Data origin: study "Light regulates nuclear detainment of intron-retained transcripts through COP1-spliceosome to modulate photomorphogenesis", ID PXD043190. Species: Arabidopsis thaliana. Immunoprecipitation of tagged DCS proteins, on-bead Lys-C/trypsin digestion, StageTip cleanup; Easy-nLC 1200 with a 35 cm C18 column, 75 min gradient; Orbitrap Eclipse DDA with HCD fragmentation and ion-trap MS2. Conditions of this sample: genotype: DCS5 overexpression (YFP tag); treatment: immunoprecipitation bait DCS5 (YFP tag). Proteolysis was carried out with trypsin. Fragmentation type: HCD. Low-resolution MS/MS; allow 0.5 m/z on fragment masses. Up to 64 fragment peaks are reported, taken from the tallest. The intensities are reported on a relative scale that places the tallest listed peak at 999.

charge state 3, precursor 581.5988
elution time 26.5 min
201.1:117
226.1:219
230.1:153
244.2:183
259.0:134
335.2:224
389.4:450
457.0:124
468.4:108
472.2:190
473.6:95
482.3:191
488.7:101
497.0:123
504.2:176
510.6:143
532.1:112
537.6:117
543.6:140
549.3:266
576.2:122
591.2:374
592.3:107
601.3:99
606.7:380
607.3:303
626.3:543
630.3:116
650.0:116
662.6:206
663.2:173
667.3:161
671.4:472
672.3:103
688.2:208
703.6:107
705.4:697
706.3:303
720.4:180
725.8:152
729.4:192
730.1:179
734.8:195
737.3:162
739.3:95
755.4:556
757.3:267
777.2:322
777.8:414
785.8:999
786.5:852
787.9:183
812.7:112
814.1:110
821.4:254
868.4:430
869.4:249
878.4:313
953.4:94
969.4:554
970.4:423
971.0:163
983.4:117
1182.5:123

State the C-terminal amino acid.
Arginine [R].

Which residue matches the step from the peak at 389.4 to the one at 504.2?
Peak-to-peak difference 114.8; matches aspartate (D), residue mass 115.0.

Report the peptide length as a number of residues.
15 amino acid residues.

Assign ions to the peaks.
  389.4 y3 +ITR
  504.2 y4 +D
  591.2 y5 +S
  705.4 y6 +N
  868.4 y7 +Y
  969.4 y8 +T
  549.3 y9++ +K
  606.7 y10++ +D
  671.4 y11++ +E
  785.8 y13++ +ND
  821.4 y14++ +A
  734.8 b13++
  688.2 y6-NH3
  259.0 a3 or y2-NH3
  592.3 y5 isotope
  706.3 y6 isotope
  869.4 y7 isotope
  970.4 y8 isotope

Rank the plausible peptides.
TANDEDKTYNSDITR
How sure: 99%

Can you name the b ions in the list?
b13.

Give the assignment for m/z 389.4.
At m/z 389.4 the ion is y3, which denotes the last 3 residues (ITR), charge 1+.

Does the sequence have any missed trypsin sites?
1 missed: after K7.